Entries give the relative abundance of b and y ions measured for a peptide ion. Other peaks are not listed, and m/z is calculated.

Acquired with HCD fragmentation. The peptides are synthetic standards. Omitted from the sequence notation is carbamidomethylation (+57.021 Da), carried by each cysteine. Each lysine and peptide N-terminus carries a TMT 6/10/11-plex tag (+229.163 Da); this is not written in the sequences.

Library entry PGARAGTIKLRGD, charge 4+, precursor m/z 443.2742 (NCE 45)
134.045 (260) [y1]
191.066 (160) [y2]
306.195 (320) [b4²⁺]
347.167 (140) [y3]
370.224 (100) [b6²⁺]
384.244 (1000) [b2]
409.258 (140) [y5²⁺]
420.748 (320) [b7²⁺]
437.615 (390) [b9³⁺]
455.282 (540) [b3]
460.251 (260) [y4]
465.800 (140) [y6²⁺]
475.310 (70) [b10³⁺]
477.290 (100) [b8²⁺]
481.958 (60) [y12³⁺]
516.324 (100) [y7²⁺]
544.835 (330) [y8²⁺]
580.353 (320) [y9²⁺]

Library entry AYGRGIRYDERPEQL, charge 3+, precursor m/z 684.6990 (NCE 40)
132.102 (50) [y1]
260.160 (50) [y2]
301.207 (170) [b1]
339.200 (90) [b4²⁺]
464.271 (110) [b2]
486.256 (140) [y4]
502.304 (80) [b7²⁺]
521.292 (90) [b3]
583.835 (60) [b8²⁺]
603.299 (40) [y9²⁺]
641.349 (1000) [b9²⁺]
642.357 (250) [y5]
688.352 (50) [y11²⁺]
705.870 (100) [b10²⁺]
771.400 (670) [y6]
886.427 (70) [y7]
1049.490 (90) [y8]

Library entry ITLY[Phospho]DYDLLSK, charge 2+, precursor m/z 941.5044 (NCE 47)
343.254 (1000) [b1]
376.276 (560) [y1]
444.302 (820) [b2]
463.308 (570) [y2]
557.386 (290) [b3]
576.392 (240) [y3]
689.476 (180) [y4]
800.416 (70) [b4]
804.503 (70) [y5]
915.443 (240) [b5]
1193.533 (110) [b7]

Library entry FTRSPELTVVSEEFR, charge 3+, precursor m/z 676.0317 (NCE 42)
175.119 (670) [y1]
317.697 (320) [b3²⁺]
322.187 (1000) [y2]
361.213 (80) [b4²⁺]
377.239 (140) [b1]
409.740 (10) [b5²⁺]
433.224 (30) [y7²⁺]
451.230 (200) [y3]
474.261 (340) [b6²⁺]
478.286 (100) [b2]
530.803 (120) [b7²⁺]
580.273 (50) [y4]
581.327 (390) [b8²⁺]
630.861 (320) [b9²⁺]
667.305 (290) [y5]
680.395 (140) [b10²⁺]
721.419 (20) [b4]
723.911 (100) [b11²⁺]
766.373 (310) [y6]
774.904 (20) [y13²⁺]
788.433 (70) [b12²⁺]
825.428 (20) [y14²⁺]
852.954 (30) [b13²⁺]
865.441 (160) [y7]
926.488 (20) [b14²⁺]
947.515 (50) [b6]
966.489 (160) [y8]
1079.573 (100) [y9]
1161.646 (40) [b8]
1208.616 (30) [y10]
1260.715 (30) [b9]
1305.668 (80) [y11]
1392.701 (50) [y12]

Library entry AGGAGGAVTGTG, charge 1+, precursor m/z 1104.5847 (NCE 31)
301.207 (220) [b1]
335.156 (30) [y4]
358.229 (130) [b2]
415.250 (170) [b3]
434.225 (20) [y5]
486.287 (350) [b4]
543.309 (210) [b5]
600.330 (340) [b6]
671.367 (1000) [b7]
770.436 (870) [b8]
804.385 (40) [y11]
871.484 (400) [b9]
928.505 (200) [b10]
1029.553 (160) [b11]

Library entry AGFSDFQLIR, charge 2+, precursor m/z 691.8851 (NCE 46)
175.119 (530) [y1]
288.203 (70) [y2]
301.207 (160) [b1]
358.229 (170) [b2]
401.287 (50) [y3]
505.297 (140) [b3]
529.346 (30) [y4]
592.329 (90) [b4]
676.414 (350) [y5]
707.356 (1000) [b5]
791.441 (20) [y6]
854.425 (150) [b6]
878.473 (20) [y7]
982.483 (110) [b7]
1082.563 (30) [y9]

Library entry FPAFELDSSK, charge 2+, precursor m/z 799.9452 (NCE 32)
376.276 (110) [y1]
377.239 (1000) [b1]
463.308 (100) [y2]
474.291 (40) [b2]
545.328 (90) [b3]
550.340 (520) [y3]
611.829 (130) [y9²⁺]
665.367 (170) [y4]
692.397 (70) [b4]
778.451 (170) [y5]
821.440 (110) [b5]
907.493 (110) [y6]
934.524 (40) [b6]
1049.551 (170) [b7]
1054.562 (90) [y7]
1125.599 (50) [y8]
1136.583 (20) [b8]
1222.652 (620) [y9]

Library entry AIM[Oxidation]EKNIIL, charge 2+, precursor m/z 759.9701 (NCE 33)
301.207 (428) [b1]
414.291 (286) [b2]
524.317 (95) [b5²⁺]
581.339 (428) [b6²⁺]
637.881 (1000) [b7²⁺]
694.423 (762) [b8²⁺]
829.571 (48) [y5]